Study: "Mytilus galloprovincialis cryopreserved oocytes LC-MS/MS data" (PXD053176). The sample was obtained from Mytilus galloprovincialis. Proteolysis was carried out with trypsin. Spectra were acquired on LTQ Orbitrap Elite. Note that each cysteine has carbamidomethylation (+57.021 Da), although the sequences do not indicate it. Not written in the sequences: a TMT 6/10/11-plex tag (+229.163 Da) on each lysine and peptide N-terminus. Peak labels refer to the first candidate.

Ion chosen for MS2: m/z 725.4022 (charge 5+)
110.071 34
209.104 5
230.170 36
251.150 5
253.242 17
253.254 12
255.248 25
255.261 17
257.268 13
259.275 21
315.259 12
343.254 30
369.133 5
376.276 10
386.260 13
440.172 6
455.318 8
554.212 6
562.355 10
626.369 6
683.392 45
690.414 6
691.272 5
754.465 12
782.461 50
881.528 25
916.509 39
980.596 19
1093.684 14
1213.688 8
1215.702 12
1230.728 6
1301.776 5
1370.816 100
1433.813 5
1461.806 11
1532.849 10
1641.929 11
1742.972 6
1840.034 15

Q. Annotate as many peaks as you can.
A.
376.276,y1 +K
562.355,y2 +W
690.414,y3 +Q
916.509,y5 +PE
1370.816,y7 +PK
1641.929,y10 +GVD
1742.972,y11 +T
1840.034,y12 +P
343.254,b1 +I
626.369,b4 +PEG
683.392,b5 +G
782.461,b6 +V
881.528,b7 +V
980.596,b8 +V
1093.684,b9 +L
1230.728,b10 +H
1301.776,b11 +A
1461.806,b12 +C
1532.849,b13 +A
315.259,a1
754.465,a6
1433.813,a12
209.104,internal-HA
251.150,internal-LH
369.133,internal-HAC
440.172,internal-HACA
455.318,internal-PK
110.071,imm H
230.170,whole tag

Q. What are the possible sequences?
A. IPEGGVVVLHACAHNPTGVDPKPEQWK (very high)